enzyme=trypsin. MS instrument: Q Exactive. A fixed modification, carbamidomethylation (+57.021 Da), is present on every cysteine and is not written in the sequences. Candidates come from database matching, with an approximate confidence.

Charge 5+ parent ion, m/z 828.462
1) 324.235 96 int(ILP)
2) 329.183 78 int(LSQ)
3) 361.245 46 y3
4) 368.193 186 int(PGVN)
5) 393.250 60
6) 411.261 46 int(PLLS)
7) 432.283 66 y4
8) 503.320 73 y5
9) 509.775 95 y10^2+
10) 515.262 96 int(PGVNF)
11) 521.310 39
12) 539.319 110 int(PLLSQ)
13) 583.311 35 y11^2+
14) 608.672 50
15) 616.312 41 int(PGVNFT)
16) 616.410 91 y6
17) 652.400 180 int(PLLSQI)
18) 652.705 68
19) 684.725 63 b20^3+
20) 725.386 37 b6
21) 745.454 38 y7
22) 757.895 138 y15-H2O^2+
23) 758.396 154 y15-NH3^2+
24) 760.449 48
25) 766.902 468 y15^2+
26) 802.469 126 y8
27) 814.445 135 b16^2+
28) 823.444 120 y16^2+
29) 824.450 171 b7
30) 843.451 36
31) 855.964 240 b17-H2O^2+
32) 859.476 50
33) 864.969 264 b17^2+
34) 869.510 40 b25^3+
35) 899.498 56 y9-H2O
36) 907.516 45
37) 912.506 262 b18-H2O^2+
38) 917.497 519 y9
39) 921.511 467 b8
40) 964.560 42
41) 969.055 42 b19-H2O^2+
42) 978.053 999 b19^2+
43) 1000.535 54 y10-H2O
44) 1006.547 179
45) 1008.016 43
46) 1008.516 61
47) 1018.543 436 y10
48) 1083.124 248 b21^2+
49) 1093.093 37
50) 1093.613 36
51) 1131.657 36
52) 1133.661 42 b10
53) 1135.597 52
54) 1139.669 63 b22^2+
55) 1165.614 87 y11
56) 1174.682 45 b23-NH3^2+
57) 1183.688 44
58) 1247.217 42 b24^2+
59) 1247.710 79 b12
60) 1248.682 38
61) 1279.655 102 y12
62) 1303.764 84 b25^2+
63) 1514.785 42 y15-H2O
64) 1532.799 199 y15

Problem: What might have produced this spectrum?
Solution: KPQEIEVPVIGGHSGVTILPLLSQIPGVNFTDGELAALTK - 99%